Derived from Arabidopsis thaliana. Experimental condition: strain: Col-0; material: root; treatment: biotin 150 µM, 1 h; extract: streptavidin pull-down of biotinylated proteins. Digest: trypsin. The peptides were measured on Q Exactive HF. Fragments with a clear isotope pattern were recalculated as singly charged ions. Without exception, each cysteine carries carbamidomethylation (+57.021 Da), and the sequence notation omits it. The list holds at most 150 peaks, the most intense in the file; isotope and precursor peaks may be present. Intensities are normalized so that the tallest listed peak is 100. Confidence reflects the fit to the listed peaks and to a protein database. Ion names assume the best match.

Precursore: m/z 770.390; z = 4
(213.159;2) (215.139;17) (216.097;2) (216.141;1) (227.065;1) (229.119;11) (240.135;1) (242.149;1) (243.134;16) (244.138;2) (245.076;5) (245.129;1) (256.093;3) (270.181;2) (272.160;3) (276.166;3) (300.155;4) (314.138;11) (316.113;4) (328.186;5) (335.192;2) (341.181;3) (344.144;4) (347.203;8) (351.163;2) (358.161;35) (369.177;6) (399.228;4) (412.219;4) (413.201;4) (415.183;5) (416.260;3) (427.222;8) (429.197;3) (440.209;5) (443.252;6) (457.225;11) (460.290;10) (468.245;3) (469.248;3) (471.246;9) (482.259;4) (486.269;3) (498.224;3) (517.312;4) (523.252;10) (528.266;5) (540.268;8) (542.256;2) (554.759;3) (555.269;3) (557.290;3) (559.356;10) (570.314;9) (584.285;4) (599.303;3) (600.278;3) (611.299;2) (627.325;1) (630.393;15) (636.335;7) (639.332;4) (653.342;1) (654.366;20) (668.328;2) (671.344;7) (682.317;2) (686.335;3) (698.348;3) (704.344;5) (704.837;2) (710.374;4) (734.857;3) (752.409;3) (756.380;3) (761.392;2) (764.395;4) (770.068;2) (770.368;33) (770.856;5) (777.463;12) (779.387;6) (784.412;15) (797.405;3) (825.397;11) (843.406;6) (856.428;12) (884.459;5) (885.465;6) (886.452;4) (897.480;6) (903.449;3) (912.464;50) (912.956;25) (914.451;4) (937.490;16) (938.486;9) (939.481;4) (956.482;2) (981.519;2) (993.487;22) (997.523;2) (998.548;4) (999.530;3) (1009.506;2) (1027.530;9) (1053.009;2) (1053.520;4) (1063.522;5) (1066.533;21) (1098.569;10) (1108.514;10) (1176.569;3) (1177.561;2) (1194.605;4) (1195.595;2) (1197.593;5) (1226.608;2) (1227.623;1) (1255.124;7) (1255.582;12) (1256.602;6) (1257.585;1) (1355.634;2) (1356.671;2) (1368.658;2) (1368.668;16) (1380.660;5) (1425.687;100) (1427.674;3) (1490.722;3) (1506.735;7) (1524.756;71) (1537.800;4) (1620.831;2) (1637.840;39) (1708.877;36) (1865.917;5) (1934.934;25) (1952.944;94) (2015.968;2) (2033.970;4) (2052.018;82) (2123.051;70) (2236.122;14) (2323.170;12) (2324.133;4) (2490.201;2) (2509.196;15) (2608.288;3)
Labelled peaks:
- 213.159: internal LV
- 215.139: a2
- 216.141: a2+i
- 227.065: internal ED-18
- 229.119: internal DL
- 242.149: internal LQ
- 243.134: b2
- 244.138: b2+i
- 245.076: internal ED
- 270.181: internal LVG
- 300.155: internal AS[+27.9949]L
- 316.113: internal EDA
- 328.186: internal DLV
- 344.144: internal VED
- 358.161: b3
- 415.183: internal AVED
- 416.260: y3
- 429.197: internal EDAL
- 443.252: a4
- 471.246: b4
- 517.312: y4
- 554.759: y9^2
- 570.314: b5
- 639.332: b6-18
- 654.366: y5
- 704.344: y12-18^2
- 704.837: y12-17^2
- 710.374: b7-18
- 825.397: b8-18
- 843.406: b8
- 856.428: y7
- 903.449: y16-18^2
- 912.464: y16^2
- 993.487: y8
- 999.530: a10
- 1027.530: b10
- 1053.520: y19-17^2
- 1108.514: y9
- 1255.124: y23^2
- 1255.582: y10
- 1368.668: y11
- 1425.687: y12
- 1506.735: y13-18
- 1524.756: y13
- 1637.840: y14
- 1708.877: y15
- 1934.934: y17-18
- 1952.944: y17
- 2052.018: y18
- 2123.051: y19
- 2236.122: y20
- 2608.288: y24
Suggested sequence: IEDLVSAS[+27.9949]LAVEDALVGLFDHSDHTLQR - 0.60; alternatively IEDLVS[+27.9949]ASLAVEDALVGLFDHSDHTLQR - 0.30
Measured neutral mass: 3077.531 Da